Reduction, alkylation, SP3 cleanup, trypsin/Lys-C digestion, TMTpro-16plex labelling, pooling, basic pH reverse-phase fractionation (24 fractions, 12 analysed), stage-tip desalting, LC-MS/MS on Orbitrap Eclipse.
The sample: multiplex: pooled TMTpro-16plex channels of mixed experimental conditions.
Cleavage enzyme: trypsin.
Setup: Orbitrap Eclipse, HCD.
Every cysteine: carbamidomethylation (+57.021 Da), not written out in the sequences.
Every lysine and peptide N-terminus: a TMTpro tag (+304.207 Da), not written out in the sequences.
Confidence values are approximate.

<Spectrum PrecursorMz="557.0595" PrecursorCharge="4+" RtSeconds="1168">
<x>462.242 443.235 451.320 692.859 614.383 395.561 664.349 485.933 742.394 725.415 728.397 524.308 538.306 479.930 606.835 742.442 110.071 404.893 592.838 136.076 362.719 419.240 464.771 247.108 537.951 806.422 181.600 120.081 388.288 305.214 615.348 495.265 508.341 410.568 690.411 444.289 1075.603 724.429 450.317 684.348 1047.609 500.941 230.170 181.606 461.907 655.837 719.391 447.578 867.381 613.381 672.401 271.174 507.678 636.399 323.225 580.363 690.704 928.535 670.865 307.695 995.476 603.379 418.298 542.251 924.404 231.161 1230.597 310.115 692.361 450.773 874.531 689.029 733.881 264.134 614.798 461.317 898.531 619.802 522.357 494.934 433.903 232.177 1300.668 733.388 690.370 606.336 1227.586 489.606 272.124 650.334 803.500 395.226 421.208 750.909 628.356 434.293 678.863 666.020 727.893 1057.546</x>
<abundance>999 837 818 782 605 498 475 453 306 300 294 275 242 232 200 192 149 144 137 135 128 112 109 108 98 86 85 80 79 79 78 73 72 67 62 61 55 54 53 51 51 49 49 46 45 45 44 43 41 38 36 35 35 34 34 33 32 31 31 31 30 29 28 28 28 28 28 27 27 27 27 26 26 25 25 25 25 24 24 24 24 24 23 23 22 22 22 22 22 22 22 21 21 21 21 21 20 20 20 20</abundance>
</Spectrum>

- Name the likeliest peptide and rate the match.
  * RPPLCFHN(deam)GVQYK (99%)

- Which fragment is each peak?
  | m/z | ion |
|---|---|
| 110.07 | Imm-H |
| 120.08 | Imm-F |
| 136.08 | Imm-Y |
| 231.16 | b1 2+ |
| 271.17 | b2-NH3 2+ |
| 272.12 | int N(deam)GV |
| 305.21 | tag ion |
| 307.70 | y2 2+ |
| 310.12 | int HN(deam)G |
| 404.89 | b7 3+ |
| 434.29 | y1-NH3 |
| 443.24 | b8 3+ |
| 451.32 | y1 |
| 461.32 | b1 |
| 462.24 | b9 3+ |
| 464.77 | b5 2+ |
| 495.27 | b10 3+ |
| 537.95 | b11 3+ |
| 538.31 | b6 2+ |
| 606.84 | b7 2+ |
| 614.38 | y2 |
| 655.84 | b8-NH3 2+ |
| 664.35 | b8 2+ |
| 684.35 | b9-NH3 2+ |
| 692.86 | b9 2+ |
| 724.43 | y3-H2O |
| 725.42 | y3-NH3 |
| 733.39 | b10-H2O 2+ |
| 733.88 | b10-NH3 2+ |
| 742.39 | b10 2+ |
| 742.44 | y3 |
| 806.42 | b11 2+ |
| 898.53 | y5 |
| 928.54 | b5 |
| 1047.61 | a6 |
| 1075.60 | b6 |

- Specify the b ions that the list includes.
  b1, b5, b6, b7, b8, b9, b10 and b11.

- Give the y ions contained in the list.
  y1, y2, y3 and y5.

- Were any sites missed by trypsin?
  The peptide contains none.

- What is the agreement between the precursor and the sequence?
  m/z (calc) = 557.0591; error = +0.7 ppm.